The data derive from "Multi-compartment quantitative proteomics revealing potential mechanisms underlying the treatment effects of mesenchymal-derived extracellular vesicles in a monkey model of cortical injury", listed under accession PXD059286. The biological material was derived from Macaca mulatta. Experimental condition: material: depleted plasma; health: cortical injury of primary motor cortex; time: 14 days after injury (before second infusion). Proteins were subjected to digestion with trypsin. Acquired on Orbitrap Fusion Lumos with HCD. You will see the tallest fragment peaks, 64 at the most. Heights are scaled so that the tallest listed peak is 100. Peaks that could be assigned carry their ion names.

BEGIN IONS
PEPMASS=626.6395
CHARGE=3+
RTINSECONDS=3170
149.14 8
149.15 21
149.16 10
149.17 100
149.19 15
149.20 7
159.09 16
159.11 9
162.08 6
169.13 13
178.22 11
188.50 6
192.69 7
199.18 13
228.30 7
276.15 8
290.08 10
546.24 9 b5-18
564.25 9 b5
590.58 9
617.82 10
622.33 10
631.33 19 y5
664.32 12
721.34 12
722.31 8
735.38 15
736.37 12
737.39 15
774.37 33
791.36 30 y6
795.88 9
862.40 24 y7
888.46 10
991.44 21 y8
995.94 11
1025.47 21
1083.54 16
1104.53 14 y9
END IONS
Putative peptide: KC[+57.0215]STSPLLEAC[+57.0215]TFHRA - good, 90%
Mods: carbamidomethylation on C2 and carbamidomethylation on C11 | Molecular formula: C79H128N24O25S2 | Error: +2.3 ppm | Intensity explained: 21% | Bond coverage: 6 of 15 | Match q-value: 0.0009